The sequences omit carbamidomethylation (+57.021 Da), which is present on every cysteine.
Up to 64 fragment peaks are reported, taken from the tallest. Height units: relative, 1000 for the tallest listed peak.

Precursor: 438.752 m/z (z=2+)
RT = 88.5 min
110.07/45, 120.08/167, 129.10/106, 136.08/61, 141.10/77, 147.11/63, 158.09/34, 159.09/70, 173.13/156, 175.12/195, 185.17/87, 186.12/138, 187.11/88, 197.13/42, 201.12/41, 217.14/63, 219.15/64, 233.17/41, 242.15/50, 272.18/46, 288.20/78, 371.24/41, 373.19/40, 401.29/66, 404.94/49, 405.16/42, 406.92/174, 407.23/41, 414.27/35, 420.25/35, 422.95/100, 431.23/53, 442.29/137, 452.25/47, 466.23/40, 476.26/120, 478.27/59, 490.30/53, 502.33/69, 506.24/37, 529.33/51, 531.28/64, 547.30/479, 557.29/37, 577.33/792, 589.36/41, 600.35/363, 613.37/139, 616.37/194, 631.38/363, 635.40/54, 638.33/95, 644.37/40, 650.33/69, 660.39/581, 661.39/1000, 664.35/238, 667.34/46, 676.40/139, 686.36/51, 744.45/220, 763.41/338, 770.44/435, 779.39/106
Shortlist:
- LWSTKGGK - high, 98%
Mods: none
Calculated monoisotopic mass: 875.4865 Da
Matched intensity: 20%
Taxon: Homo sapiens
Stretches of unproven order: T4-G7
Assignments: y6 (577.33); y7 (763.41); y2-H2O (186.12); y1-H2O (129.10); y2-NH3 (187.11); Imm-W (159.09); y1 (147.11); y5 (490.30); a2 (272.18); y4-H2O (371.24)

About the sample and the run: The study's record names Homo sapiens and Toxoplasma gondii RH. Sample details: strain: RH AP2XII-1 mAID / AP2XI-2 mAID; material: infected human foreskin fibroblast cells; genotype: AP2XII-1 and AP2XI-2 conditional double knockdown (auxin-inducible degron); treatment: indole-3-acetic acid (AP2 depletion); time: 48 h; medium: DMEM with 10% fetal bovine serum. The protease here was trypsin. The mass spectrometer was Q Exactive HF.